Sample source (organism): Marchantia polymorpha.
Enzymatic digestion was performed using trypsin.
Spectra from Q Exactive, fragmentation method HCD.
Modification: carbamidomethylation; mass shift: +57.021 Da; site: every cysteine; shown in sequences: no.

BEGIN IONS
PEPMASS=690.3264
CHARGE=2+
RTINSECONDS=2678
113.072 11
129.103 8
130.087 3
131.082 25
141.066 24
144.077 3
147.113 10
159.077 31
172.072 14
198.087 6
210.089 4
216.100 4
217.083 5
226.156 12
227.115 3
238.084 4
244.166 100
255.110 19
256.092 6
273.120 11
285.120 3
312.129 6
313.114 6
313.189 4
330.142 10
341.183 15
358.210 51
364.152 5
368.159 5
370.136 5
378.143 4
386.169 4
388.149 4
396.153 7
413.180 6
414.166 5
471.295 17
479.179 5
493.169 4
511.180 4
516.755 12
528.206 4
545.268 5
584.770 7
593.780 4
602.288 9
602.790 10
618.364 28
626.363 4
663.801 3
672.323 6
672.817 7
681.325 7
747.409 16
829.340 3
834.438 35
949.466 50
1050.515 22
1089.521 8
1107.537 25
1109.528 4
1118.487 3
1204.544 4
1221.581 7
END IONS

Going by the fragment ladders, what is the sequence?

The neutral mass is 1378.638 Da for the 2+ precursor at m/z 690.3264.

The y-ion series, read from the C-terminus, with a start of 19.018 (water plus a proton):
y1 147.113: +128.095 = K
y2 244.166: +97.053 = P
y3 358.210: +114.044 = N
y4 471.295: +113.085 = L/I
y5 618.364: +147.069 = F
y6 747.409: +129.045 = E
y7 834.438: +87.029 = S
y8 949.466: +115.028 = D
y9 1050.515: +101.049 = T
y10 1107.537: +57.022 = G
y11 1221.581: +114.044 = N
Gap between the last y ion and the whole peptide (MH+): 158.06 = maybe A + S, or G + T; order not shown

Series: b; read from: N-terminus; start: a proton (1.007):
b2 159.077: +158.070 = maybe A + S, or G + T; order not shown
b3 273.120: +114.043 = N
b4 330.142: +57.022 = G

Reading, N- to C-terminus: <gap 158.070>NGTDSEFLNPK (unresolved stretches are given as masses). Any L could be I.

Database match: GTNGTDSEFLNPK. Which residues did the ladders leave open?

158.070 = GT (calculated 158.069)
Calculated mass 1378.636 Da; observed 1378.638 Da.

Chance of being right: 99%
What each peak is: 147.113 is y1, 244.166 is y2, 358.210 is y3, 471.295 is y4, 618.364 is y5, 747.409 is y6, 834.438 is y7, 949.466 is y8, 1050.515 is y9, 1107.537 is y10, 1221.581 is y11, 159.077 is b2, 273.120 is b3, 330.142 is b4, 129.103 is y1-H2O, 130.087 is y1-NH3, 226.156 is y2-H2O, 341.183 is y3-NH3, 516.755 is y9-H2O(2+), 1089.521 is y10-H2O, 545.268 is y10-H2O(2+), 1204.544 is y11-NH3, 602.288 is y11-H2O(2+), 141.066 is b2-H2O, 255.110 is b3-H2O, 256.092 is b3-NH3, 312.129 is b4-H2O, 313.114 is b4-NH3, 413.180 is b5-H2O, 414.166 is b5-NH3, 528.206 is b6-H2O, 1118.487 is b11-H2O, 131.082 is a2, 681.325 is precursor-H2O(2+), 144.077 is int(NG-CO), 172.072 is int(NG), 198.087 is int(TN-H2O), 216.100 is int(TN), 217.083 is int(TD), 364.152 is int(SEF), 388.149 is int(NGTD), 479.179 is int(DSEF), 602.790 is y11-H2O(2+) isotope